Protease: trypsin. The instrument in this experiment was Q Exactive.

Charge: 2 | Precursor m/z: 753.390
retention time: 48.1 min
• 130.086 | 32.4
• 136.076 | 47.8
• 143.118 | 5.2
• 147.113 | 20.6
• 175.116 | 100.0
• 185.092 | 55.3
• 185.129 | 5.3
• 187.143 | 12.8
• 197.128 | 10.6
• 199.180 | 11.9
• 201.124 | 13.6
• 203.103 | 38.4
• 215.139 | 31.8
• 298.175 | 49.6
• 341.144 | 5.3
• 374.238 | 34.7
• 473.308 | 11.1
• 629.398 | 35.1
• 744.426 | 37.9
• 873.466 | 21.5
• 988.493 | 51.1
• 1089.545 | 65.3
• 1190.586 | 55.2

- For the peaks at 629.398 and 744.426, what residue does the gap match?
  That is a gap of 115.028, so it matches asparagine (N) with deamidation (residue mass 115.027).

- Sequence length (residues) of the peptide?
  Residues: 14.

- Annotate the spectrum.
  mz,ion
147.113,y1
374.238,y3
473.308,y4
629.398,y6
744.426,y7
873.466,y8
988.493,y9
1089.545,y10
1190.586,y11
203.103,b2
130.086,y1-NH3
185.092,b2-H2O
298.175,b3-H2O
187.143,internal TL-CO
197.128,internal TL-H2O
215.139,internal TL

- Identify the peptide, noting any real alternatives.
    TTLTTDEN[+0.9840]GVVNIK (confidence 99%)

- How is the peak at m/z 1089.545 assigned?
  That peak, m/z 1089.545, is y10: the last 10 residues (TDENGVVNIK), charge 1+.

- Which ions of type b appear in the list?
  b2.

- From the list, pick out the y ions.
  y1, y3, y4, y6, y7, y8, y9, y10 and y11.